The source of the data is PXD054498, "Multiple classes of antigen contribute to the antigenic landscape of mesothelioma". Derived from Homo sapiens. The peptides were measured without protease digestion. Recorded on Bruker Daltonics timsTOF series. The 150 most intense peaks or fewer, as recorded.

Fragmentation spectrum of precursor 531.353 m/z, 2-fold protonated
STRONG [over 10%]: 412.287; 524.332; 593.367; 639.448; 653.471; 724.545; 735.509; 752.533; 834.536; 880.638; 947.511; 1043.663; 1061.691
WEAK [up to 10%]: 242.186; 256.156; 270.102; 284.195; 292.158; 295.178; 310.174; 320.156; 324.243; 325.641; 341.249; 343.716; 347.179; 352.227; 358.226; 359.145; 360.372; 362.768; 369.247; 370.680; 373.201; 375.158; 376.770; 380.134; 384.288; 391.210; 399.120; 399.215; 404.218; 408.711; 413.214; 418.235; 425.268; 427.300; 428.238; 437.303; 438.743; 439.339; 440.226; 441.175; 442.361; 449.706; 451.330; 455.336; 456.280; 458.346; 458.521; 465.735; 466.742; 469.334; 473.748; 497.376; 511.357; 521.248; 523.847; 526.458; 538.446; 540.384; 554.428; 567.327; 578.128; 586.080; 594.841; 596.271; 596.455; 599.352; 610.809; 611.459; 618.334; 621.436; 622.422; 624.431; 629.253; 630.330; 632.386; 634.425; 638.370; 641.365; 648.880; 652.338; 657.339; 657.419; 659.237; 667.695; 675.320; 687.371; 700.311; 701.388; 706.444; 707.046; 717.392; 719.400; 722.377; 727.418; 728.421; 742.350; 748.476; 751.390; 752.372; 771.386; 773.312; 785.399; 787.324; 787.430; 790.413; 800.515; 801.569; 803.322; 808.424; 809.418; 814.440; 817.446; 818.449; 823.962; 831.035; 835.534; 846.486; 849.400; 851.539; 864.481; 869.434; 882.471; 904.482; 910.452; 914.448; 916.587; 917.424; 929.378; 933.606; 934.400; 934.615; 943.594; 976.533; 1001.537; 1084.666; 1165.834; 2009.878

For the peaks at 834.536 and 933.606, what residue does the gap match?
Measured gap 99.070 versus residue mass 99.068: a match to valine (V).

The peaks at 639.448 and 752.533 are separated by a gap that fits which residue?
The separation is 113.085, consistent with leucine or isoleucine (L/I) at residue mass 113.084.

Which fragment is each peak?
284.195 -> internal LAV, 292.158 -> y2-H2O+, 310.174 -> y2+, 341.249 -> internal VKL, 376.770 -> b7++, 412.287 -> internal VKLA, 451.330 -> b4-H2O+, 540.384 -> b5+, 593.367 -> y5+, 611.459 -> a6+, 621.436 -> b6-H2O+, 622.422 -> b6-NH3+, 639.448 -> b6+, 706.444 -> y6+, 724.545 -> a7+, 735.509 -> b7-NH3+, 752.533 -> b7+, 834.536 -> y7+, 835.534 -> y7+ M+1, 880.638 -> b8+, 916.587 -> y8-NH3+, 933.606 -> y8+, 934.615 -> y8+ M+1, 1061.691 -> prec+

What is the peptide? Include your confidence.
#1 KVKLAVLKY | 99%